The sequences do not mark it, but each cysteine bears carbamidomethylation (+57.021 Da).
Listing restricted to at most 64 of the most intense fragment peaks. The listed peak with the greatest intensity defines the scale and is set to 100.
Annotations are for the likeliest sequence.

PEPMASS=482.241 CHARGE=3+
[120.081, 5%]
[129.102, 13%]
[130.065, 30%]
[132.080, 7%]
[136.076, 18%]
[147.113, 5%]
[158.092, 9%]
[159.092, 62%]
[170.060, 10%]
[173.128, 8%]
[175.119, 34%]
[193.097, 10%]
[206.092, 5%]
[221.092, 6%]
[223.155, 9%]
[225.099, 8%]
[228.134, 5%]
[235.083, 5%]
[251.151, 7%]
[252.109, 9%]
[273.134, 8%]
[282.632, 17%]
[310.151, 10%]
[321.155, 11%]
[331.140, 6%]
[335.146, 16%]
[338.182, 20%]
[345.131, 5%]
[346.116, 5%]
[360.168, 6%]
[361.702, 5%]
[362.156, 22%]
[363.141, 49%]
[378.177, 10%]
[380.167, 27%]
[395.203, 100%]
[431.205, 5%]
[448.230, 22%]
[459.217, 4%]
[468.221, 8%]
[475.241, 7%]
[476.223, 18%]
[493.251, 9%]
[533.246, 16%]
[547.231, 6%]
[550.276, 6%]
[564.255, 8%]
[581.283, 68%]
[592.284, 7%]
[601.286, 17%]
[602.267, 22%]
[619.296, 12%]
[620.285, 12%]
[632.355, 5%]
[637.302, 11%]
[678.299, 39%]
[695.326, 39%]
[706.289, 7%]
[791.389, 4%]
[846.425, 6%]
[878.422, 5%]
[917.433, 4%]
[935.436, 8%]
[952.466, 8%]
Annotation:
175.12,y1 +R
338.18,y2 +Y
395.20,y3 +G
581.28,y4 +W
695.33,y5 +N
952.47,y8 +GSL
380.17,b3 +QNH
493.25,b4 +I
550.28,b5 +G
637.30,b6 +S
158.09,y1-NH3
321.16,y2-NH3
378.18,y3-NH3
564.26,y4-NH3
282.63,y4-NH3++
678.30,y5-NH3
791.39,y6-NH3
878.42,y7-NH3
935.44,y8-NH3
468.22,y8-NH3++
225.10,b2-H2O
362.16,b3-H2O
363.14,b3-NH3
475.24,b4-H2O
476.22,b4-NH3
533.25,b5-NH3
619.30,b6-H2O
310.15,b6-H2O++
846.43,b8-H2O
193.10,int GY-CO
221.09,int GY
223.16,int HI-CO
228.13,int LN
251.15,int HI
252.11,int NH
136.08,Y immonium
159.09,W immonium
Candidate peptides: {"QNHIGSLNWGYR": "confident, 99%"}
Mods: none
Elemental formula: C64H93N21O18
Calculated monoisotopic mass: 1443.7007 Da
Cleavages seen: 9 of 11
From protein: Thioredoxin reductase 1, cytoplasmic (TXNRD1, Q16881)
Taxon: Homo sapiens

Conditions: The sample originates from Homo sapiens. Recorded for this sample: clinical group: histologically normal; time: adult; material: monocytes; extract: basic reversed-phase peptide fractionation; method: basic reversed-phase fractionation, LTQ Orbitrap Elite; fraction: 25. Peptide fragmentation: HCD.